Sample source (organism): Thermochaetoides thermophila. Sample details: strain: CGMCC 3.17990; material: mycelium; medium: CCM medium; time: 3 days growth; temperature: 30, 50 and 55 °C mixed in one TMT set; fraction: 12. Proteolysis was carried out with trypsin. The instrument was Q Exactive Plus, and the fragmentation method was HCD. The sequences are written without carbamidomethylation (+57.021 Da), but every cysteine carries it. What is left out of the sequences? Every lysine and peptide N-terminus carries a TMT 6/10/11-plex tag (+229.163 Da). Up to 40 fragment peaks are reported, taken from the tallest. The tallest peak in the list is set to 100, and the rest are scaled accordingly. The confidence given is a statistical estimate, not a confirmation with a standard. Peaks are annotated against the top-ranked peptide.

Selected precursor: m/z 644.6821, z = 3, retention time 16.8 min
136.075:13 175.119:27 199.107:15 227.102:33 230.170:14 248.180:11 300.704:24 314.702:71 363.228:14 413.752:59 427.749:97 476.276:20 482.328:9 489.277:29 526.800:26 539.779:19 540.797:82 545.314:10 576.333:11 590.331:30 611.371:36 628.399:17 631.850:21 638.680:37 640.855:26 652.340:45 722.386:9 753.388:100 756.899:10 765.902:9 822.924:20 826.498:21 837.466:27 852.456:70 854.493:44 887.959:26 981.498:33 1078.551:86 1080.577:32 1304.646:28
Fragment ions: y1 (175.119); y4 (489.277); y5 (652.340); y6 (753.388); y7 (852.456); y8 (981.498); y9 (1078.551); y9++ (539.779); y11 (1304.646); b3 (628.399); b3++ (314.702); b4++ (363.228); b5 (854.493); b5++ (427.749); b6++ (476.276); b7 (1080.577); b7++ (540.797); b8++ (590.331); b9++ (640.855); b10++ (722.386); b11++ (765.902); b12++ (822.924); b2-NH3 (482.328); b3-NH3 (611.371); b5-NH3 (837.466); b9-H2O++ (631.850); b11-H2O++ (756.899); a5 (826.498); precursor-H2O+++ (638.680); int EP-CO (199.107); int EP (227.102); Y immonium (136.075); intact tag (230.170)
Candidate sequences:
1. RIEPEPEVTYSNLR 0.99
Modified residues: only the fixed ones
Chemical formula: C82[13C]4H139N22[15N]O27
Mass error: -3.7 ppm
Bond coverage: 11 of 13
Protein match: Glucanase (CTHT_0045780, G0S9G3)
Residues: 392-405
Order not fixed by the main ion series: R1-E3